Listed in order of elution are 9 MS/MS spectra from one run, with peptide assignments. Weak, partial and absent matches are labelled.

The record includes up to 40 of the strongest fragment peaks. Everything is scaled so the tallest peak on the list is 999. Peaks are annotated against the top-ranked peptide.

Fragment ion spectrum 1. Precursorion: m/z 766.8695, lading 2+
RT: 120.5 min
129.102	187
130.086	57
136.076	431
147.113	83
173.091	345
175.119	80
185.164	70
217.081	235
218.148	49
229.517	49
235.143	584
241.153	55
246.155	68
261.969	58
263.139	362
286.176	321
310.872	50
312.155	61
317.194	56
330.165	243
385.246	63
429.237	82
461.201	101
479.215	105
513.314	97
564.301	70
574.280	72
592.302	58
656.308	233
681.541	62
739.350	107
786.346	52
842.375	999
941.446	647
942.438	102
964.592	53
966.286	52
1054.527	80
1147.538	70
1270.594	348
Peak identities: 175.119 [y1], 246.155 [y2], 656.308 [y7], 842.375 [y9], 941.446 [y10], 1054.527 [y11], 1270.594 [y13], 263.139 [b2], 479.215 [b4], 592.302 [b5], 461.201 [b4-H2O], 574.280 [b5-H2O], 235.143 [a2], 564.301 [a5], 217.081 [int SE], 312.155 [int SEI-H2O], 330.165 [int SEI], 429.237 [int VSEI], 136.076 [imm(Y)]
Shortlist:
#1 YVSEIVGEN(-17.03)GAANAR	0.35
#2 YVSEIVGENGAAN(-17.03)AR	0.35
The peaks do not settle the modification site.
Observed mass: 1531.724 Da

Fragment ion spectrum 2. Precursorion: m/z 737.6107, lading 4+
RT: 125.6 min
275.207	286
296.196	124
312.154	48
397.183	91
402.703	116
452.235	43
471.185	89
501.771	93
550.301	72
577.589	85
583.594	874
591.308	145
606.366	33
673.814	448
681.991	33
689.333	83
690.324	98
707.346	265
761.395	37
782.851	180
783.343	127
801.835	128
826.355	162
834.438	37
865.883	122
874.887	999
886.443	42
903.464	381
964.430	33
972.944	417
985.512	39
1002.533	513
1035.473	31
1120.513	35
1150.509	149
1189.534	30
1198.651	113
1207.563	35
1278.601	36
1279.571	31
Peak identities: 275.207 [y2], 591.308 [y6], 834.438 [y8], 1120.513 [y12], 1207.563 [y13], 1278.601 [y14], 782.851 [y18^2], 826.355 [y19^2], 874.887 [y20^2], 583.594 [y20^3], 972.944 [y22^2], 681.991 [y23^3], 397.183 [b4], 707.346 [b8], 903.464 [b10], 1002.533 [b11], 1198.651 [b13], 1189.534 [y13-H2O], 865.883 [y20-H2O^2], 964.430 [y22-NH3^2], 689.333 [b8-H2O], 690.324 [b8-NH3], 886.443 [b10-NH3], 985.512 [b11-NH3], 296.196 [int VPV], 471.185 [int PSGGGD]
Shortlist:
#1 GPNQPGGVPVVPVPSGGGDASGGGDKDGSGDKK isolated at M+1	0.90
Explained intensity: 79%
Protein: AAA+ ATPase domain-containing protein (TRIADDRAFT_26755, B3RZM6)
Observed mass: 2946.414 Da (M+1 peak)

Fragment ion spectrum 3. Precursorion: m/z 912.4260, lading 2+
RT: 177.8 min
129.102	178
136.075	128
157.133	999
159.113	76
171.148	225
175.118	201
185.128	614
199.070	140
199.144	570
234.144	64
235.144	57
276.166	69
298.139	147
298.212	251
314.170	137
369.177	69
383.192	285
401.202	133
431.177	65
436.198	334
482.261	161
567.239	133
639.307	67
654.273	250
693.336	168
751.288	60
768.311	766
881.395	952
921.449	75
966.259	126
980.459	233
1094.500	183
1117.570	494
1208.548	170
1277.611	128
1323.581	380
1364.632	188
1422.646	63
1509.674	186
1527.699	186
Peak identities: 175.118 [y1], 276.166 [y2], 436.198 [y3], 567.239 [y4], 654.273 [y5], 768.311 [y6], 881.395 [y7], 980.459 [y8], 1094.500 [y9], 1208.548 [y10], 1323.581 [y11], 1422.646 [y12], 1509.674 [y13], 185.128 [b2], 314.170 [b3], 401.202 [b4], 751.288 [y6-NH3], 383.192 [b4-H2O], 482.261 [b5-H2O], 157.133 [a2], 431.177 [int ESVD]
Shortlist:
#1 AIESVDNNVINSMC(+57.02)TR isolated at M+1	0.99
Explained intensity: 66%
Protein: Flavin-containing monooxygenase (TRIADDRAFT_29160, B3S5B6)
Observed mass: 1822.837 Da (M+1 peak)

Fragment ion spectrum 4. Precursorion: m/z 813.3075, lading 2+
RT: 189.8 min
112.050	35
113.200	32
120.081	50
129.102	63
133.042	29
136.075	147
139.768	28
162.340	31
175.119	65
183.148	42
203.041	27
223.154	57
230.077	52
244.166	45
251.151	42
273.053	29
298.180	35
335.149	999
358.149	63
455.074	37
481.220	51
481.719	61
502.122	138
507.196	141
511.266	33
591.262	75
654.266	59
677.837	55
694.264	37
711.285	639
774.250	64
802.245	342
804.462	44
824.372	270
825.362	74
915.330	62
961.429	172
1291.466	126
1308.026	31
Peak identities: 175.119 [y1], 335.149 [y2], 507.196 [y4], 654.266 [y5], 711.285 [y6], 824.372 [y7], 961.429 [y8], 481.220 [y8^2], 591.262 [y10^2], 273.053 [b2], 502.122 [b5], 802.245 [b7], 915.330 [b8], 1291.466 [b12], 694.264 [y6-NH3], 774.250 [a7], 223.154 [int HI-CO], 230.077 [int GDG], 251.151 [int HI], 358.149 [int GYH], 120.081 [imm(F)], 133.042 [imm(C(cam))], 136.075 [imm(Y)], 481.719 [y8^2+i]
Shortlist:
#1 C(+39.99)EGDGYHIGFGDC(+57.02)R	0.75
Observed mass: 1624.600 Da

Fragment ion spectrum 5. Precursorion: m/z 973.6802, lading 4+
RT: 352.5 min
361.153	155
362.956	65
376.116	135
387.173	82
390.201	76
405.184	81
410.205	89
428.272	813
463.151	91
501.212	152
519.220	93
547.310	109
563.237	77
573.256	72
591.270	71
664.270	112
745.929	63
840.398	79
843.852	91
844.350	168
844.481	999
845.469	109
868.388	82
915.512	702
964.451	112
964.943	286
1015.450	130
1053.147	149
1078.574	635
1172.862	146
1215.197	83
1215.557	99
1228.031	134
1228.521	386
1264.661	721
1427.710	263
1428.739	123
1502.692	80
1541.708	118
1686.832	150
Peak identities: 428.272 [y3], 387.173 [y6^2], 843.852 [y14^2], 1228.031 [y21^2], 1215.197 [y32^3], 376.116 [b3], 463.151 [b4], 844.350 [y14^2+i]
Shortlist:
#1 DMESGDVIFEIAKPDNAEEIPQETNNDDDDDPRR isolated at M+2	0.45
#2 DMESGDVIFEIAKPDN(+0.98)AEEIPQETNNDDDDDPRR isolated at M+1	0.05
A deamidated peptide is hard to tell from a heavier isotope of the unmodified one.
Observed mass: 3890.692 Da (M+2 peak)

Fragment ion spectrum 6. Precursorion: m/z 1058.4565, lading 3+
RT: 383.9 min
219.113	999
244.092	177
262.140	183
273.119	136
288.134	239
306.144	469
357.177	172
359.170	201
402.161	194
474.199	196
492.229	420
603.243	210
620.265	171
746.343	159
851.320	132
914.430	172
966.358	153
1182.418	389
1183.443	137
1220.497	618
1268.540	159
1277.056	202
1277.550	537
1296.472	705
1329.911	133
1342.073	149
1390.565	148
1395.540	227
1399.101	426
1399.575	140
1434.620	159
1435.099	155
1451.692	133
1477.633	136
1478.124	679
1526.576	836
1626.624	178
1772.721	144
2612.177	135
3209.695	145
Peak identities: 262.140 [y2], 492.229 [y4], 851.320 [y7], 966.358 [y8], 1182.418 [y10], 1296.472 [y11], 1395.540 [y12], 1526.576 [y13], 1772.721 [y15], 1220.497 [y21^2], 1277.056 [y22^2], 1477.633 [y26^2], 219.113 [b2], 306.144 [b3], 620.265 [b6], 1268.540 [y22-NH3^2], 288.134 [b3-H2O], 359.170 [b4-H2O], 474.199 [b5-NH3], 603.243 [b6-NH3], 244.092 [int NE], 273.119 [int SAN], 357.177 [int NEI], 402.161 [int SANE], 1277.550 [y22^2+i], 1478.124 [y26^2+i]
Shortlist:
#1 FASANEISELSNHFVMVNSEDDDETEDK isolated at M+1	0.85
Explained intensity: 79%
Protein: Thioredoxin domain-containing protein 12 (TRIADDRAFT_59397, B3S4Y8)
Observed mass: 3172.348 Da (M+1 peak)

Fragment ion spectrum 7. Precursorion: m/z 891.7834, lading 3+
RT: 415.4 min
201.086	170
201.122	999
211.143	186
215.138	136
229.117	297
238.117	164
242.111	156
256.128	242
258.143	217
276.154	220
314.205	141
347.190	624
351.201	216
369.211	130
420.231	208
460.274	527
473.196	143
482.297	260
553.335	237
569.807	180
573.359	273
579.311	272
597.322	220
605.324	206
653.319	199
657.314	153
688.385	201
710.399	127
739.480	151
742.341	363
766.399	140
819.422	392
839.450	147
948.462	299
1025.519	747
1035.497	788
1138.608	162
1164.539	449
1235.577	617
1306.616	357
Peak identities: 276.154 [y2], 347.190 [y3], 460.274 [y4], 573.359 [y5], 688.385 [y6], 819.422 [y7], 948.462 [y8], 1035.497 [y9], 1164.539 [y10], 1235.577 [y11], 1306.616 [y12], 229.117 [b2], 597.322 [b6], 710.399 [b7], 1138.608 [b12], 258.143 [y2-H2O], 579.311 [b6-H2O], 201.122 [a2], 201.086 [int AE], 211.143 [int IP], 238.117 [int PAS-H2O], 256.128 [int PAS], 314.205 [int SLL], 369.211 [int IPAS], 482.297 [int PASLL], 553.335 [int PASLLA]
Shortlist:
#1 DIPASLLATNAADLAAESEMDILAEK isolated at M+1	0.99
Explained intensity: 73%
Protein: Coiled-coil domain-containing protein 22 homolog (TRIADDRAFT_30331, B3S6Z6)
Observed mass: 2672.328 Da (M+1 peak)

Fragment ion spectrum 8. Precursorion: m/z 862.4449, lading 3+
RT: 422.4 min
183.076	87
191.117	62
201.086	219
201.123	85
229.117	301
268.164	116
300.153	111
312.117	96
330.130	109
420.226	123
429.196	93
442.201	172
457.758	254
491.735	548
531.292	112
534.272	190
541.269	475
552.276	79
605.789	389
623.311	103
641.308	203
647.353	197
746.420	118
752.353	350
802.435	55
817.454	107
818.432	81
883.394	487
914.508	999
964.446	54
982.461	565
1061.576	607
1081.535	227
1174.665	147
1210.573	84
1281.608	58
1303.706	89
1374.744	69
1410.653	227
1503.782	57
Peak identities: 420.226 [y3], 534.272 [y4], 647.353 [y5], 746.420 [y6], 817.454 [y7], 914.508 [y8], 457.758 [y8^2], 1061.576 [y9], 531.292 [y9^2], 1174.665 [y10], 1303.706 [y11], 1374.744 [y12], 1503.782 [y13], 552.276 [b5], 623.311 [b6], 752.353 [b7], 883.394 [b8], 442.201 [b8^2], 982.461 [b9], 491.735 [b9^2], 1081.535 [b10], 541.269 [b10^2], 1210.573 [b11], 605.789 [b11^2], 1281.608 [b12], 641.308 [b12^2], 1410.653 [b13], 964.446 [b9-H2O], 183.076 [int AE-H2O], 201.086 [int AE], 201.123 [int DL-CO], 229.117 [int DL], 268.164 [int PAV], 300.153 [int DLA], 312.117 [int EAE-H2O], 330.130 [int EAE], 429.196 [int DLAE]
Shortlist:
#1 HSVDLAEMVVEAEIFPAVLNC(+57.02)LK isolated at M+1	0.99
Explained intensity: 98%
Protein: Sperm-associated antigen 6 (TRIADDRAFT_50106, B3RQJ5)
Observed mass: 2584.313 Da (M+1 peak)

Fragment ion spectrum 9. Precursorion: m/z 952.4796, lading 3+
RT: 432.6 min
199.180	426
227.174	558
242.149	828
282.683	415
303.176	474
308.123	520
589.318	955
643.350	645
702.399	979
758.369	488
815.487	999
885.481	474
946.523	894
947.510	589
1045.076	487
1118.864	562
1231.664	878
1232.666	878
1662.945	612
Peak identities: 589.318 [y5], 702.399 [y6], 815.487 [y7], 946.523 [y8], 1231.664 [y11], 308.123 [b3], 199.180 [int II-CO], 227.174 [int II], 242.149 [int AGL], 1232.666 [y11+i]
Shortlist:
#1 SGYPADFIVDTSEAGLGDLMIIVEDVK isolated at M+1	0.60
Observed mass: 2854.417 Da (M+1 peak)

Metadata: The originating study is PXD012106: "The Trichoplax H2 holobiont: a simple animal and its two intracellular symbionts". Organism: Trichoplax sp. H2. Experimental condition: material: whole animals. Digested with trypsin. The instrument was Q Exactive, and the fragmentation method was HCD.